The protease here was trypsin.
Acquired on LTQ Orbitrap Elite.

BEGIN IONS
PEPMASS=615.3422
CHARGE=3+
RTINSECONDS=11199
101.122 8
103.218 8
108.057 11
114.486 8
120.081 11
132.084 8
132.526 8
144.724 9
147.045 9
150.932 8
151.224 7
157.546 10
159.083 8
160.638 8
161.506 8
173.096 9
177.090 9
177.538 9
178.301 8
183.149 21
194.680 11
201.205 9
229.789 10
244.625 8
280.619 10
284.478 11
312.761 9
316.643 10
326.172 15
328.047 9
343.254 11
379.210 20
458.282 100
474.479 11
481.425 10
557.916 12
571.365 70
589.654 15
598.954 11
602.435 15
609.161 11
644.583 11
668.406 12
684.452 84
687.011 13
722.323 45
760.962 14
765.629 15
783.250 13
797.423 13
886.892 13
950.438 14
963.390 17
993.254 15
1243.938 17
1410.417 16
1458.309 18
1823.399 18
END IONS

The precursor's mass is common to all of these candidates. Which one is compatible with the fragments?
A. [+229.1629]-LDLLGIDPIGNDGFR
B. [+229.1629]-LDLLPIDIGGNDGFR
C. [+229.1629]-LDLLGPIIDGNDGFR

B; [+229.1629]-LDLLPIDIGGNDGFR. How many b and y ions does each candidate match? 5 for A, 7 for B and 5 for C.

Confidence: 0.99
Peak identities:
458.282,b2
684.452,b4
571.365,b3
722.323,y7
379.210,y3
326.172,internal PID
950.438,y9
343.254,b1
120.081,immonium F